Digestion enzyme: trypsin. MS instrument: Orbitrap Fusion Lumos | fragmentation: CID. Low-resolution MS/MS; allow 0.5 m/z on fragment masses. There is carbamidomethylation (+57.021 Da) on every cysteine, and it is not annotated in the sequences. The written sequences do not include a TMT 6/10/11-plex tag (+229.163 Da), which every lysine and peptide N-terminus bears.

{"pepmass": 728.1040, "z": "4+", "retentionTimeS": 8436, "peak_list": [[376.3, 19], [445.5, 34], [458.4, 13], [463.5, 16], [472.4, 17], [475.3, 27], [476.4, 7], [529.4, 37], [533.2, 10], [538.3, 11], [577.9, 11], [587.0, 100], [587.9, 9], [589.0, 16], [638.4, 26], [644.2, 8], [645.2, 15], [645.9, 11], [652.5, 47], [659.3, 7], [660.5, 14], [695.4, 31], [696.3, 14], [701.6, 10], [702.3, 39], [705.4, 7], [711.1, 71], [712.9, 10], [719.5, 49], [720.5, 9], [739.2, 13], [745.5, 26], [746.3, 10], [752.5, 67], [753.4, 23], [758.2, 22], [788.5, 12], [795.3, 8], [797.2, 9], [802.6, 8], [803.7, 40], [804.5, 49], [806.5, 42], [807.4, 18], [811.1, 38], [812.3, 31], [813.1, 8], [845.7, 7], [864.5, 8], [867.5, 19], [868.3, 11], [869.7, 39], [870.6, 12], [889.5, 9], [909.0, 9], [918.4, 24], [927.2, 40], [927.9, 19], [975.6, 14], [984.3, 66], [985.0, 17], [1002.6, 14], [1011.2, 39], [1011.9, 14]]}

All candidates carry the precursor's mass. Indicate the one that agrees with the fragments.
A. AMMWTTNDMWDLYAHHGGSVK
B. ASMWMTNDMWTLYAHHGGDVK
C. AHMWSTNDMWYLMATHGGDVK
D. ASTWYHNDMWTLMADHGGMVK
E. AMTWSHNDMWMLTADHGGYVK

Answer: E (AMTWSHNDMWMLTADHGGYVK).

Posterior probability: 99%
Fragment annotation: 587.0 is b8++, 711.1 is y11++, 752.5 is y5+, 984.3 is y15++, 719.5 is b4+, 652.5 is b9++, 806.5 is b5+, 803.7 is y12++, 927.2 is y14++, 1011.2 is b15++, 869.7 is y13++, 811.1 is b11++, 529.4 is b7++, 445.5 is y6++, 695.4 is y4+, 475.3 is y2+, 745.5 is b10++, 638.4 is y3+, 753.4 is y5+ M+1, 376.3 is y1+, 867.5 is b12++, 807.4 is b5+ M+1, 472.4 is b6++, 589.0 is y9++, 696.3 is y4+ M+1, 788.5 is b5-H2O+, 538.3 is y8++, 533.2 is b3+, 720.5 is b4+ M+1, 889.5 is y6+, 845.7 is b20+++, 476.4 is y2+ M+1